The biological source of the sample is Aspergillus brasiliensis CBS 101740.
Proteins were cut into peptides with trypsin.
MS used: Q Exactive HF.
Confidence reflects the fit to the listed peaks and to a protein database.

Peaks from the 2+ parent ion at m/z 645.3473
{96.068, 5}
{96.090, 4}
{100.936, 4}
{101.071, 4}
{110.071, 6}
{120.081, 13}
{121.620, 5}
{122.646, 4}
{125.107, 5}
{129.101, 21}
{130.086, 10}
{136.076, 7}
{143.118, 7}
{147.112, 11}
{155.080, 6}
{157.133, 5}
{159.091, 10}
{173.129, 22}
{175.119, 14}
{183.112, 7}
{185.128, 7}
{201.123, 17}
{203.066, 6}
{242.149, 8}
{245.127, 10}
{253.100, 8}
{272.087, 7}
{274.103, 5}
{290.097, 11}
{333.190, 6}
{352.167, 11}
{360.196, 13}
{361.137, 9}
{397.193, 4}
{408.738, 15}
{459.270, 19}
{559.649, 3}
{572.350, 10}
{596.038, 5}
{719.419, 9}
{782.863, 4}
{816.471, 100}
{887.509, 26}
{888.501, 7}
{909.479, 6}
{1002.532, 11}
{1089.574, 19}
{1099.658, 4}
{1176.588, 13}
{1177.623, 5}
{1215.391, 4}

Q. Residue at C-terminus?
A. R, arginine.

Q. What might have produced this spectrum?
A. LSSDAPFIVGQR
Probability correct: 0.99

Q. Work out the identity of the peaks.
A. 101.071 = Q immonium; 120.081 = F immonium; 173.129 = a2; 175.119 = y1; 183.112 = b2-H2O; 201.123 = b2; 203.066 = int SD; 245.127 = int PF; 272.087 = int SSD-H2O; 274.103 = int SDA; 290.097 = int SSD; 360.196 = y3; 361.137 = int SSDA; 408.738 = y7++; 459.270 = y4; 572.350 = y5; 719.419 = y6; 816.471 = y7; 887.509 = y8; 1002.532 = y9; 1089.574 = y10; 1176.588 = y11

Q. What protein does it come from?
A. V-type proton ATPase catalytic subunit A (ASPBRDRAFT_116868, A0A1L9UVR8), residues 215 to 226.

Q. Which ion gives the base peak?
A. That's y7 at m/z 816.471, in other words the last 7 residues (PFIVGQR), charge 1+.